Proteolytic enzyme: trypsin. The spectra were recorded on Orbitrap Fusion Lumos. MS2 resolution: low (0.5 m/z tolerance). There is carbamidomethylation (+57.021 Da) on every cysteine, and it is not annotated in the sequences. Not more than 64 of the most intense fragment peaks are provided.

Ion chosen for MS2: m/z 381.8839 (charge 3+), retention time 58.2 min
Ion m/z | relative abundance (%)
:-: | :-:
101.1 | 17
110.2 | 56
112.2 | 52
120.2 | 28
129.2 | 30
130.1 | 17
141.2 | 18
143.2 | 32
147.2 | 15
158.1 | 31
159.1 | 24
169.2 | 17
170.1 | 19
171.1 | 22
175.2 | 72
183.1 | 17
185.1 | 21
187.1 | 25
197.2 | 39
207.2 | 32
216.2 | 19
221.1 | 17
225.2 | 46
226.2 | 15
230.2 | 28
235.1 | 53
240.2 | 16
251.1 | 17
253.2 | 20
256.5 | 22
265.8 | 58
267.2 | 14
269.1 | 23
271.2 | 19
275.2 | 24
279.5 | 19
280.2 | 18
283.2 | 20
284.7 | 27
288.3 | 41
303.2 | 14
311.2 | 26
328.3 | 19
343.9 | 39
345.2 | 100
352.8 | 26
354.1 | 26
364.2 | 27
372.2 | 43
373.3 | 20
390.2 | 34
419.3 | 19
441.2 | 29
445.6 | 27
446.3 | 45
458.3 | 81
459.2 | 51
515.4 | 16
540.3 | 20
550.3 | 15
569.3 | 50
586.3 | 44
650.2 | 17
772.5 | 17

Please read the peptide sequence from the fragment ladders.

With m/z 381.8839 and charge 3+, the precursor has a neutral mass of 1142.630 Da.

Reading from the C-terminal end, the y series starts at water plus a proton (19.018):
y1 175.2: +156.2 = R
y2 288.3: +113.1 = L/I
y3 345.2: +56.9 = G
y4 458.3: +113.1 = L/I
y5 586.3: +128.0 = K/Q
y 772.5: +186.2 = a gap, perhaps W, or A + D, or E + G, or S + V
Between the last y ion and the whole peptide (MH+): 371.1 = a gap, not read here

b fragments, read from the N-terminus, starting with one proton (1.007):
b2 235.1: +234.1 = a gap, perhaps A + Y, or F + S, or H + P, or M(+15.99) + S
b3 372.2: +137.1 = H

The steps fix <gap 234.1>H<gap 186.2>(K/Q)LGLR, where a mass stands for residues that they leave open. L is written for L/I.

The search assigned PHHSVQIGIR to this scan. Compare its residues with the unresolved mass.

PH accounts for the 234.1 gap (calc. 234.112).
SV accounts for the 186.2 gap (calc. 186.100).
Total: 1142.631 Da calculated, 1142.630 Da from the precursor.

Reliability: almost certain, 99%
Ion assignments:
mz,ion
110.2,imm H
175.2,y1
187.1,b5+++ or b3++
207.2,a2
235.1,b2
288.3,y2
328.3,y3-NH3
343.9,b6++
345.2,y3
372.2,b3
441.2,b4-H2O or y4-NH3
458.3,y4
540.3,b5-H2O
586.3,y5
772.5,y7